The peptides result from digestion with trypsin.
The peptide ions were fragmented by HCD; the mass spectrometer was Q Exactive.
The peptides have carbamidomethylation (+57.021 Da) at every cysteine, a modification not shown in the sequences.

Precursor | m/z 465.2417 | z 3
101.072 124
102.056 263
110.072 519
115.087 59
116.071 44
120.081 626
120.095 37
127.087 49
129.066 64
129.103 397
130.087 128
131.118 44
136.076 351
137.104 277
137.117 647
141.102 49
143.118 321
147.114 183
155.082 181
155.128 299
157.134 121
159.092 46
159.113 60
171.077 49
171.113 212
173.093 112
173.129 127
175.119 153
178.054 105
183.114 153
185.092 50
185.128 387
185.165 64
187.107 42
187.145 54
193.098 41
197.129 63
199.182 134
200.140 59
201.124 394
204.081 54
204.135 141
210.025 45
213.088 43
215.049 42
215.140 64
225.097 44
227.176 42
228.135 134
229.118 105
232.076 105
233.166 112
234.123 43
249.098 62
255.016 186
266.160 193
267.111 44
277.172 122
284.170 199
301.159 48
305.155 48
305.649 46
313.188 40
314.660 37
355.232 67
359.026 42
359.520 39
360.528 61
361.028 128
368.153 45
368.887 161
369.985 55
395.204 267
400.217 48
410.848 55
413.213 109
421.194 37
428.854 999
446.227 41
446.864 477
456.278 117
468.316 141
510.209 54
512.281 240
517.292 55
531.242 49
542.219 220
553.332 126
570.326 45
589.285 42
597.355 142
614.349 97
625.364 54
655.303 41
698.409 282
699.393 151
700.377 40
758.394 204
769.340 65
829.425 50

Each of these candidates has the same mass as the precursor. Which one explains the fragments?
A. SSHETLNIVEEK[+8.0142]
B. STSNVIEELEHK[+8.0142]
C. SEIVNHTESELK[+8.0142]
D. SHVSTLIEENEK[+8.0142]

Select A (SSHETLNIVEEK[+8.0142]).

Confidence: confident
Annotation:
y_1	155.13
y_2	284.17
y_3	413.21
y_4	512.28
y_5	625.36
y_5++	313.19
b_5	542.22
b_6	655.30
b_7	769.34
y_1-H2O	137.12
y_2-H2O	266.16
y_3-H2O	395.20
immonium E	102.06
immonium H	110.07